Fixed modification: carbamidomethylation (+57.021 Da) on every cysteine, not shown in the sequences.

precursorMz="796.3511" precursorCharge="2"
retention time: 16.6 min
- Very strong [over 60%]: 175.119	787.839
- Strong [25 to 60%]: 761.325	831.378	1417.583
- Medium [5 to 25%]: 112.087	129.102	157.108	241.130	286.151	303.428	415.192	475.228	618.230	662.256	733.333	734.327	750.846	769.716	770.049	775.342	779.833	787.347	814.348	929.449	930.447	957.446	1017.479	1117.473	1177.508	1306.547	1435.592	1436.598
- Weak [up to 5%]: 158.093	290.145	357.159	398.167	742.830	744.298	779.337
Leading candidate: REECSVPVCGQDR (0.99)
Molecular formula: C61H102N22O24S2
Calculated mass: 1590.6879 Da
Precursor error: -0.1 ppm
Bond coverage: 11 of 12
Species: Bos taurus
Measured neutral mass: 1590.688 Da
Order not fixed by the main ion series: G10-Q11
Fragment matches:
mz,ion
787.839,precursor-NH3²⁺
175.119,y1
1417.583,b12
761.325,b6
831.378,y7
787.347,precursor-H2O²⁺
1177.508,y10
415.192,b3
1436.598,y12 iso1
957.446,b8
733.333,a6
814.348,y7-NH3
1435.592,y12
157.108,y1-H2O
1117.473,b9
930.447,y8
618.230,y5-NH3
286.151,b2
734.327,y6
1306.547,y11
112.087,imm. R-NH3
929.449,a8
475.228,y4
1017.479,y9
662.256,b5
158.093,y1-NH3
398.167,b3-NH3
290.145,y2
357.159,int. PVC
744.298,b6-NH3

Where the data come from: Species in the dataset: Homo sapiens and Mycobacterium tuberculosis H37Rv. Cleaved with trypsin. Note that the instrument was Q Exactive HF-X.